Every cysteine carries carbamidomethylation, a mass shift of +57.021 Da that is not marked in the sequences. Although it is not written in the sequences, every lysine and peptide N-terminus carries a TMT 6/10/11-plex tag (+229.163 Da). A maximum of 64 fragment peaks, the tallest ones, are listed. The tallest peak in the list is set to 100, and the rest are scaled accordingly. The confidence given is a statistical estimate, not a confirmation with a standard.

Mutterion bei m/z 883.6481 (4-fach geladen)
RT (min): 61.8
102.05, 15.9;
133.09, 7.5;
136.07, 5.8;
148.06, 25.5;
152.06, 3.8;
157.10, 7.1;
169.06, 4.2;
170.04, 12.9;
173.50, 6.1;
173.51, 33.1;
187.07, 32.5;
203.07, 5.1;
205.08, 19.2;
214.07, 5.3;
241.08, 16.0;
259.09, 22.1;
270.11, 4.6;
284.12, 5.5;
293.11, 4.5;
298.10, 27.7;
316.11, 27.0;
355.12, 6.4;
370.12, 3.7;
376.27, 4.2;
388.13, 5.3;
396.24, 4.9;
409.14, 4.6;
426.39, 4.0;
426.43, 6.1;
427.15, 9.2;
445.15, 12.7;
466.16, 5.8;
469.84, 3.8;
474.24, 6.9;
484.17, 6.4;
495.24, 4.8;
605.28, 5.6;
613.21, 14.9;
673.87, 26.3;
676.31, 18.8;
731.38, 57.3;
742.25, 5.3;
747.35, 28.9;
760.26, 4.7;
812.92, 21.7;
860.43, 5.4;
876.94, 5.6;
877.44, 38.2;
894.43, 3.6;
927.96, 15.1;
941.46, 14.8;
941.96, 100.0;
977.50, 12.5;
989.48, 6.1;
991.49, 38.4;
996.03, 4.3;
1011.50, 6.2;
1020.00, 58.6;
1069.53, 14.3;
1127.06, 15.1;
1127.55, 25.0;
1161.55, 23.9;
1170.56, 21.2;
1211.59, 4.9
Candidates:
* EDMAALEKDYEEVGVDSVEGEGEEEGEE, very high
Formula: C141[13C]8H229N31[15N]2O63S; Theoretical neutral mass: 3530.5660 Da; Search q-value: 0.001; Neutral mass: 3530.563 Da
Fragment assignments:
imm. E	102.05
imm. Y	136.07
y1	148.06
internal-VG	157.10
internal-EG-H2O	169.06
internal-EG	187.07
internal-DS	203.07
y2-H2O	259.09
internal-YE	293.11
y3-H2O	316.11
internal-EEE-H2O	370.12
internal-EEE	388.13
y4-H2O	445.15
b2	474.24
b3	605.28
b8++	673.87
b4	676.31
b9++	731.38
b5	747.35
y7-H2O	760.26
b10++	812.92
b6	860.43
b11++	877.44
b12++	941.96
b7	989.48
b13++	991.49
b14++	1020.00
b15++	1069.53
b16++	1127.06
b16++ isotope	1127.55
b17-H2O++	1161.55
b17++	1170.56
b18-NH3++	1211.59

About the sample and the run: The biological material was derived from Homo sapiens. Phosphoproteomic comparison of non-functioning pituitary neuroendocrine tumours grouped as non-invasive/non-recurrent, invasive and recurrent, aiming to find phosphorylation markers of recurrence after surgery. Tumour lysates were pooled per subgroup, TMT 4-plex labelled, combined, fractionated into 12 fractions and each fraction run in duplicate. Experimental condition: material: pituitary tumour tissue; clinical group: non-functioning pituitary tumour; extract: TiO2 phosphopeptide enrichment; tmt channels: non-invasive/non-recurrent (126), invasive (127, 129), recurrent (130); fraction: bRPLC fraction 5. The digest was prepared with trypsin. The spectra come from LTQ Orbitrap, and fragmentation was by HCD.